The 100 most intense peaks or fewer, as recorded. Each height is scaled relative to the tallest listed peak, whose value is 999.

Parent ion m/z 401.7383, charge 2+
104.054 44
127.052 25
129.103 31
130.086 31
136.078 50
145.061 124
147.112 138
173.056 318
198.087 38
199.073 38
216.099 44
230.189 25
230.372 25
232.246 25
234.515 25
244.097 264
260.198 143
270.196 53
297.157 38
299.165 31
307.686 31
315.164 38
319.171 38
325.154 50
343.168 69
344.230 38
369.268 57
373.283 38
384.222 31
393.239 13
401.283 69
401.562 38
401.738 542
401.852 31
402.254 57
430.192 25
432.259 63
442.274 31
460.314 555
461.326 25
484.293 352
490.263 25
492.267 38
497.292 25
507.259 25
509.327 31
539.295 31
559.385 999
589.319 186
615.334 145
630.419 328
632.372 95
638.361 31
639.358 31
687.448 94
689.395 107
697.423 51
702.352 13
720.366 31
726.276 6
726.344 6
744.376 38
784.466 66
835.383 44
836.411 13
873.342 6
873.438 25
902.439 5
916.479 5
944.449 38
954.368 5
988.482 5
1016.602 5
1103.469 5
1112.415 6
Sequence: DGAVSILK
Est. probability: 0.99
Runners-up: none in contention
Modifications: none
Calculated mass: 801.4596 Da
Explained intensity: 62%
Backbone bonds with an ion: 7 of 7
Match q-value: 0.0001
Protein: glutamine--fructose-6-phosphate transaminase (isomerizing) (CEY00_Acc17058, A0A2R6QKN4)
Organism: Actinidia chinensis
Measured neutral mass: 801.462 Da
Residues whose order the peaks leave open: none
What each peak is: y1-H2O+ = 129.10 | y1-NH3+ = 130.09 | a2+ = 145.06 | y1+ = 147.11 | b2+ = 173.06 | a3+ = 216.10 | b3+ = 244.10 | y2+ = 260.20 | b4-H2O+ = 325.15 | b4+ = 343.17 | y7++ = 344.23 | y3+ = 373.28 | prec++ = 401.74 | b5+ = 430.19 | y4+ = 460.31 | y5+ = 559.39 | y6+ = 630.42 | b7-H2O+ = 638.36 | y7+ = 687.45

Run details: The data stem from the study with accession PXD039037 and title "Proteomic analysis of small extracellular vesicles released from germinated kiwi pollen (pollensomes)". Sample: Actinidia chinensis. Extracellular vesicles (pollensomes) were isolated from the medium of kiwi pollen germinated in vitro and profiled by proteomics. The aim was to characterise the vesicle proteome and its markers such as ALIX homolog. Conditions of this sample: material: extracellular vesicles from pollen; treatment: germinated pollen; medium: germination medium (10% sucrose, boric acid, calcium nitrate). The peptides come from proteins digested with trypsin. What were the spectra measured on? TripleTOF 6600.